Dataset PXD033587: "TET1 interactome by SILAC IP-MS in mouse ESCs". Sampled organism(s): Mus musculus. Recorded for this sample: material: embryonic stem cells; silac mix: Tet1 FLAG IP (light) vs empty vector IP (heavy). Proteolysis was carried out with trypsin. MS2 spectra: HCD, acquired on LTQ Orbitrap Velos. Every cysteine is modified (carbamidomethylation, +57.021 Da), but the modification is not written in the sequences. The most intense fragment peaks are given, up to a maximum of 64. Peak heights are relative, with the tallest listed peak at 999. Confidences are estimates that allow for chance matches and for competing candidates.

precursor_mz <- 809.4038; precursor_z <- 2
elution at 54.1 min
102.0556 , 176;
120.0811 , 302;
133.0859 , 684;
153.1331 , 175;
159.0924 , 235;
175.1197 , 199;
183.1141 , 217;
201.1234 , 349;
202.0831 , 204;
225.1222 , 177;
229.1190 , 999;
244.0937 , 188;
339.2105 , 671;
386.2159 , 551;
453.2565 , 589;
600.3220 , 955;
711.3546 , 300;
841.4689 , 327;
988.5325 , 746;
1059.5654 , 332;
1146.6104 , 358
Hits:
  LDENSAFLQFNWK(+6.02) (prob. 0.99)
Modified residues: a heavy SILAC label on K13 | Precursor error: +0.0 ppm | Backbone bonds with an ion: 9 of 12 | Protein: Spectrin alpha chain, non-erythrocytic 1 (Sptan1, P16546) | Position in protein: 1972-1984
Matched peaks: 102.0556 is imm(E), 120.0811 is imm(F), 153.1331 is y1, 159.0924 is imm(W), 201.1234 is a2, 202.0831 is internal NS, 229.1190 is b2, 244.0937 is internal EN, 339.2105 is y2, 453.2565 is y3, 600.3220 is y4, 711.3546 is y5-NH3, 841.4689 is y6, 988.5325 is y7, 1059.5654 is y8, 1146.6104 is y9